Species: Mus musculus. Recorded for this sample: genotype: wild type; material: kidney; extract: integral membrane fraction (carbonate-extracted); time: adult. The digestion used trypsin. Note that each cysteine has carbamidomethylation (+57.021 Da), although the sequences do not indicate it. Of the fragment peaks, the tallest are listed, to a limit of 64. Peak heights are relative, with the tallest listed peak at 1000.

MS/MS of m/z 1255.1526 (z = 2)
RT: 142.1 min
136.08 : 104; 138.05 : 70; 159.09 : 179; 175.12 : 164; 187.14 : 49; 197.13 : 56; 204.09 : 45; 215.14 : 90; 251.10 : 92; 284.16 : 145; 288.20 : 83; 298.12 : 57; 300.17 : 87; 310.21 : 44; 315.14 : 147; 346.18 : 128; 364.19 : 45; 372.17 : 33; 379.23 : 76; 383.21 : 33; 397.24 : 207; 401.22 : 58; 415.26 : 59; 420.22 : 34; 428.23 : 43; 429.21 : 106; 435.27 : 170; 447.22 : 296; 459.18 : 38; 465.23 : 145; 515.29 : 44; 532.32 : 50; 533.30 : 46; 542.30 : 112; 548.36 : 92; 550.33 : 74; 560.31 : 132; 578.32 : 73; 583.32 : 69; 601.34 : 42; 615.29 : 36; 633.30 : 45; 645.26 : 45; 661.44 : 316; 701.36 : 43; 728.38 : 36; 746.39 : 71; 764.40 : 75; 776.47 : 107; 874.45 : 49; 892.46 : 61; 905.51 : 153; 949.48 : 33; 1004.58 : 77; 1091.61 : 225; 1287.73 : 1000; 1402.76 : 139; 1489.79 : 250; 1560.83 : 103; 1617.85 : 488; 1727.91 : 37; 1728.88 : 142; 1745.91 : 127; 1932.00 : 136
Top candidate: YSLTLWQGASDPVSVEDLLFIR
Reliability: almost certain, 99%
Alternatives: none
Modified residues: none
Formula: C116H177N27O35
Theoretical neutral mass: 2508.2900 Da
Precursor mass error: +0.2 ppm
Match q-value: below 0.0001
Protein: Protein FAM151A (Fam151a, Q8QZW3)
Protein positions: 272-293
Precursor neutral mass: 2508.291 Da
Peak labels:
| m/z | ion |
|---|---|
| 1287.73 | y11 |
| 1617.85 | y15 |
| 661.44 | y5 |
| 447.22 | b4-H2O |
| 1489.79 | y13 |
| 1091.61 | y9 |
| 159.09 | imm(W) |
| 435.27 | y3 |
| 175.12 | y1 |
| 905.51 | y7 |
| 315.14 | int WQ |
| 284.16 | int PVS |
| 465.23 | b4 |
| 1728.88 | y16-NH3 |
| 1402.76 | y12 |
| 1932.00 | y17 |
| 560.31 | b5-H2O |
| 346.18 | b3-H2O |
| 1745.91 | y16 |
| 776.47 | y6 |
| 136.08 | imm(Y) |
| 1560.83 | y14 |
| 251.10 | b2 |
| 548.36 | y4 |
| 215.14 | int LT |
| 300.17 | int LW |
| 288.20 | y2 |
| 1004.58 | y8 |
| 764.40 | b6 |
| 550.33 | a5 |
| 578.32 | b5 |
| 746.39 | b6-H2O |
| 892.46 | b7 |
| 415.26 | int SLTL |
| 401.22 | int TLW |
| 197.13 | int PV |
| 187.14 | int LT-CO |
| 874.45 | b7-H2O |
| 364.19 | b3 |
| 428.23 | int LWQ |
| 383.21 | int TLW-H2O |
| 372.17 | int WQG |
| 949.48 | b8 |